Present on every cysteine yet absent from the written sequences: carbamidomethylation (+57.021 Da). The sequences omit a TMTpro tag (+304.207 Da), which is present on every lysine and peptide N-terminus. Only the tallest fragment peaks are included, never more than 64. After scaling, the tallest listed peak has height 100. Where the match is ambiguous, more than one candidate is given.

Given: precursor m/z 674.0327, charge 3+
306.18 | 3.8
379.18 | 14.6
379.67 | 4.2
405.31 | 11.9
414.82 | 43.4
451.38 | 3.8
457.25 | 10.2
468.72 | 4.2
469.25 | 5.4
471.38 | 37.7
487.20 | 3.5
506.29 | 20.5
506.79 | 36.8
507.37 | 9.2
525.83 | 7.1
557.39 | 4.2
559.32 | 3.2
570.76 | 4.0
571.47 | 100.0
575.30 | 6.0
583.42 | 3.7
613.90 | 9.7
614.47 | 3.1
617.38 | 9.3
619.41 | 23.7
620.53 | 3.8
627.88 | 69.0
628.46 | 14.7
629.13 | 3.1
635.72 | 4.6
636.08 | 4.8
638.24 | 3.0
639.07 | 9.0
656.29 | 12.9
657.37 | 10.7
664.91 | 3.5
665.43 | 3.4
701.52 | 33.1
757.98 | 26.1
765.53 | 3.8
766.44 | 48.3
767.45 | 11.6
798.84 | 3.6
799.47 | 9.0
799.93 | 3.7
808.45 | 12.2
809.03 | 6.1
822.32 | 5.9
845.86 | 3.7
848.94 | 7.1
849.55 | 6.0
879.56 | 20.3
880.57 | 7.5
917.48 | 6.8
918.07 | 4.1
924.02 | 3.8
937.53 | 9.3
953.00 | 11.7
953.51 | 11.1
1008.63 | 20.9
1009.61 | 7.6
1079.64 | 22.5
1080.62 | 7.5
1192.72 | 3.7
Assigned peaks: 306.18 y2 | 405.31 y3 | 506.29 y4 | 619.41 y5 | 766.44 y6 | 879.56 y7 | 1008.63 y8 | 1079.64 y9 | 1192.72 y10 | 379.18 b4²⁺ | 414.82 b5²⁺ | 471.38 b6²⁺ | 506.79 b7²⁺ | 571.47 b8²⁺ | 627.88 b9²⁺ | 701.52 b10²⁺ | 757.98 b11²⁺ | 808.45 b12²⁺ | 799.47 b12-H2O²⁺ | 614.47 a3 | 620.53 y5+i | 767.45 y6+i | 880.57 y7+i | 1009.61 y8+i | 1080.62 y9+i
ID: EHADALAELFITVMR [99%]
Molecular formula: C84[13C]7H147N21[15N]2O26S
Calculated monoisotopic mass: 2019.0784 Da
Error: -1.0 ppm
Matched intensity: 71%
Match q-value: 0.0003
From protein: Putative MerR-family transcriptional regulator (KY5_3373, A0A291Q9K7)
Stretches of unproven order: E1-D4, M14-R15

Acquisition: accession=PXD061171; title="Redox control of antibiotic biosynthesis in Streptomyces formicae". The sample comes from Streptomyces formicae. The proteins were cleaved with trypsin. The instrument was Orbitrap Eclipse, and the fragmentation method was CID. The fragment scans are low resolution (about ±0.5 m/z).